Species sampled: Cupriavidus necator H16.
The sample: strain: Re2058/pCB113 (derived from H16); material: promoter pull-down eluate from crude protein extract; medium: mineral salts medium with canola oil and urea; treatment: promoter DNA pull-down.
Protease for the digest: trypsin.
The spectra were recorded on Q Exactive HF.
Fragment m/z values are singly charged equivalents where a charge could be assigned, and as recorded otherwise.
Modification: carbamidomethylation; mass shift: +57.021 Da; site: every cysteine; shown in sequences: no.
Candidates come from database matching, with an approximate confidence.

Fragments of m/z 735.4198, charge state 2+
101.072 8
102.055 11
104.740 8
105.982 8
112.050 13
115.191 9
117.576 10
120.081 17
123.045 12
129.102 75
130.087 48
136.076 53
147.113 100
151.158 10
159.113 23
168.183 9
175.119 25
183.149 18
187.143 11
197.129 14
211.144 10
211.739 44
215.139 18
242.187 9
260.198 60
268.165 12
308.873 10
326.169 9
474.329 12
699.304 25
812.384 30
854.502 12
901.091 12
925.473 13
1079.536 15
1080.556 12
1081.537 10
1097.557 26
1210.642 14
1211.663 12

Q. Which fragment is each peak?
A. {"129.102": "y1-H2O", "130.087": "y1-NH3", "147.113": "y1", "187.143": "TI-CO internal", "197.129": "TI-H2O internal", "215.139": "TI internal", "242.187": "y2-H2O", "260.198": "y2", "474.329": "y4", "699.304": "b6", "812.384": "b7", "925.473": "b8", "1079.536": "b10-H2O", "1097.557": "b10", "1210.642": "b11"}

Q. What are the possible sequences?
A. NTRPDDLLATILK (confident)

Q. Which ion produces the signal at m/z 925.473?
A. Identity of m/z 925.473: b8 - the first 8 residues (NTRPDDLL), charge 1+.

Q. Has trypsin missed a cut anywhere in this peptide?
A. No missed sites.